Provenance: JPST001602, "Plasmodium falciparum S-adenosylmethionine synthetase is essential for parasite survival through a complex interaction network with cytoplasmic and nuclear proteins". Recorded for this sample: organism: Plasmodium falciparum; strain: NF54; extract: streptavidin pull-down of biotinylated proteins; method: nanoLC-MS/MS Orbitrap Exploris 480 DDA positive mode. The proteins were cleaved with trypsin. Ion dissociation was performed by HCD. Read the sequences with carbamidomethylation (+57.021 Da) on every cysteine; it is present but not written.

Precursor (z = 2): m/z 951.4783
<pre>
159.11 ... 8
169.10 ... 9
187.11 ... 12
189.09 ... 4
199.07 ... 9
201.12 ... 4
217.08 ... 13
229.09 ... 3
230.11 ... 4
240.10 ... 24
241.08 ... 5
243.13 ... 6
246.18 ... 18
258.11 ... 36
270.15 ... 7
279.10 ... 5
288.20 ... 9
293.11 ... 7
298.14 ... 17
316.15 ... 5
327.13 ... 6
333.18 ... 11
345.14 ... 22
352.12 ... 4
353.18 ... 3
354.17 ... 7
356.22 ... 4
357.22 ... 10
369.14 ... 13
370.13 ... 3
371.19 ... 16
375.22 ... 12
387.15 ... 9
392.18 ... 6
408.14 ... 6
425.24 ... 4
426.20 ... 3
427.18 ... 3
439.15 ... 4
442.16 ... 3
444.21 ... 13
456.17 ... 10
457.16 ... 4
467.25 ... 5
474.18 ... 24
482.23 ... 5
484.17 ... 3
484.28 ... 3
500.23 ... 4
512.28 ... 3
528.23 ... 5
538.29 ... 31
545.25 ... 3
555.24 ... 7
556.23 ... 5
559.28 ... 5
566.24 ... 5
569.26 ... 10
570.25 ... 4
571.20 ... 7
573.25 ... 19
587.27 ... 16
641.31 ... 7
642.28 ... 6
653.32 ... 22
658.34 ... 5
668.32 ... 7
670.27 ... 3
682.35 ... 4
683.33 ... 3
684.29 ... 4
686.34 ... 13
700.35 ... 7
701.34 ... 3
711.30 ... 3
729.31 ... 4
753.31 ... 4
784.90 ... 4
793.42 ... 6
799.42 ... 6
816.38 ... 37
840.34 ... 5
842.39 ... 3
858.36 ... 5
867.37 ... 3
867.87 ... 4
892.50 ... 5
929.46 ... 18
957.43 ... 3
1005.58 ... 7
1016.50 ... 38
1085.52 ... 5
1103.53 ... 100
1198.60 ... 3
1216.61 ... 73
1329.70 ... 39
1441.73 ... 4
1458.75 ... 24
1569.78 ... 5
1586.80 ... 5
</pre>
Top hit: VSEQELLSSIYDYEVK
Certainty: confident
Molecular formula: C85H132N18O31
Precursor mass error: +6.0 ppm
Matched intensity: 77%
Bond coverage: 13 of 15
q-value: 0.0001
Order not shown by the fragments: V1-S2, V15-K16
Fragment matches: 159.11 (a2), 169.10 (b2-H2O), 187.11 (b2), 189.09 (SE-CO internal), 199.07 (SE-H2O internal), 201.12 (LS internal), 217.08 (SE internal), 230.11 (EQ-CO internal), 240.10 (EQ-H2O internal), 243.13 (EL internal), 246.18 (y2), 258.11 (EQ internal), 279.10 (YD internal), 293.11 (YE internal), 298.14 (b3-H2O), 316.15 (b3), 327.13 (SEQ-H2O internal), 345.14 (SEQ internal), 353.18 (QEL-H2O internal), 356.22 (ELL internal), 369.14 (EQE-H2O internal), 371.19 (QEL internal), 375.22 (y3), 387.15 (EQE internal), 392.18 (IYD internal), 408.14 (DYE internal), 426.20 (b4-H2O), 427.18 (b4-NH3), 442.16 (YDY internal), 444.21 (b4), 474.18 (SEQE internal), 484.28 (QELL internal), 500.23 (y8-NH3^2), 538.29 (y4), 555.24 (b5-H2O), 556.23 (b5-NH3), 571.20 (YDYE internal), 573.25 (b5), 653.32 (y5), 658.34 (a6), 668.32 (b6-H2O), 686.34 (b6), 784.90 (y13-H2O^2), 799.42 (b7), 816.38 (y6), 929.46 (y7), 1016.50 (y8), 1085.52 (y9-H2O), 1103.53 (y9), 1198.60 (y10-H2O), 1216.61 (y10), 1329.70 (y11), 1458.75 (y12), 1569.78 (y13-NH3), 1586.80 (y13)